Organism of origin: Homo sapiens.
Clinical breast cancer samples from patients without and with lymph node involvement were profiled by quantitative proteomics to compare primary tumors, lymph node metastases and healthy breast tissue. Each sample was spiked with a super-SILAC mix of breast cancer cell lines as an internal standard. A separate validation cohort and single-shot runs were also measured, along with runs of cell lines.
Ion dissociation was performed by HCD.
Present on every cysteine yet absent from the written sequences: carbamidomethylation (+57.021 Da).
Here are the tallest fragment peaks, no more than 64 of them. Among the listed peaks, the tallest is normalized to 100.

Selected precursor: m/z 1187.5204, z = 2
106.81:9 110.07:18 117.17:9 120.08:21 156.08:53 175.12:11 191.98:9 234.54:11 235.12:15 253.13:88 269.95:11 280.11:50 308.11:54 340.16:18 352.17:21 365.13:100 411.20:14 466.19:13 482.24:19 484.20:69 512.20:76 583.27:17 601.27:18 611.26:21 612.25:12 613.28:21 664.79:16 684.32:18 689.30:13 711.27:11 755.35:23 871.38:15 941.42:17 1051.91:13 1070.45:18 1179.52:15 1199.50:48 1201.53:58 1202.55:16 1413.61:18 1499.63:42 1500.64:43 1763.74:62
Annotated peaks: 110.07 imm(H), 120.08 imm(F), 156.08 y1, 235.12 y2-18, 253.13 y2, 280.11 a2, 308.11 b2, 340.16 y3, 352.17 FGF internal, 365.13 b3, 411.20 y4, 482.24 y5, 484.20 a4, 512.20 b4, 583.27 a5, 611.26 b5, 613.28 y6, 684.32 y7, 755.35 y8, 941.42 y10, 1070.45 y11, 1199.50 y12, 1499.63 y15, 1500.64 y15 M+1, 1763.74 y17
Call: CFGFVTYSNVEEADAAMAASPH, high
Modified residues: only the fixed ones
Theoretical neutral mass: 2373.0042 Da
Mass error: +9.3 ppm
Intensity explained: 77%
Bond coverage: 16 of 21
From protein: Heterogeneous nuclear ribonucleoprotein A0 (HNRNPA0, Q13151)
Position in protein: 49-70